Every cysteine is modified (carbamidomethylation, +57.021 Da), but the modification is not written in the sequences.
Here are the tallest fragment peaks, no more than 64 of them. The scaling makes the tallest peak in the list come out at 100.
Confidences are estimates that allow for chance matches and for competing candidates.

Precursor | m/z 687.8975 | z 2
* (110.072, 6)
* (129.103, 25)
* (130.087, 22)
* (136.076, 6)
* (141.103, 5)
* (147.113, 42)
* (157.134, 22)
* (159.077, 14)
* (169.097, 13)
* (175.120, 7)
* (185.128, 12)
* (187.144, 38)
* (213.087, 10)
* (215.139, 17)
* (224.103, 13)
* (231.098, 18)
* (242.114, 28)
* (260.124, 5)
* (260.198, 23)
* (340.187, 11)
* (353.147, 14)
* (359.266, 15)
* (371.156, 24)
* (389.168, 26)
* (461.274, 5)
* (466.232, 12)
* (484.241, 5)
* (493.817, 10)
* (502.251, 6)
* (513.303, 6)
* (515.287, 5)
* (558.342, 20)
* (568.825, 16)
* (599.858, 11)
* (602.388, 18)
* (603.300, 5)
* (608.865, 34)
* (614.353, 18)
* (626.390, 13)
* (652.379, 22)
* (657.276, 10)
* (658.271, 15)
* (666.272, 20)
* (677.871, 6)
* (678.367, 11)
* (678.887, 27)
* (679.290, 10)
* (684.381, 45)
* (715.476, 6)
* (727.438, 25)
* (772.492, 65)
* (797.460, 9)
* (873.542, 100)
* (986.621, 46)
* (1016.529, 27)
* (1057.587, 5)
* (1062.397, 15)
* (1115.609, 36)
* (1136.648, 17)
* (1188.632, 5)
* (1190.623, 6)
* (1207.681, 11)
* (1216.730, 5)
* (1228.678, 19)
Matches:
  ASTELTGLKDVIK (almost certain)
Mods: none
Chemical formula: C60H107N15O21
Theoretical neutral mass: 1373.7766 Da
Species: Homo sapiens
Annotated peaks: 129.10 = y1-H2O; 130.09 = y1-NH3; 147.11 = y1; 159.08 = b2; 187.14 = internal LT-CO; 213.09 = internal TE-H2O; 215.14 = internal LT; 231.10 = internal TE; 242.11 = b3-H2O; 260.12 = b3; 260.20 = y2; 359.27 = y3; 371.16 = b4-H2O; 389.17 = b4; 484.24 = b5-H2O; 493.82 = y9++; 502.25 = b5; 558.34 = y10++; 599.86 = y11-H2O++; 602.39 = y5; 603.30 = b6; 608.87 = y11++; 652.38 = y12++; 678.89 = parent-H2O++; 715.48 = y6; 772.49 = y7; 873.54 = y8; 986.62 = y9; 1016.53 = b10; 1228.68 = b12

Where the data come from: Origin (species): Homo sapiens. The fragmentation method was HCD.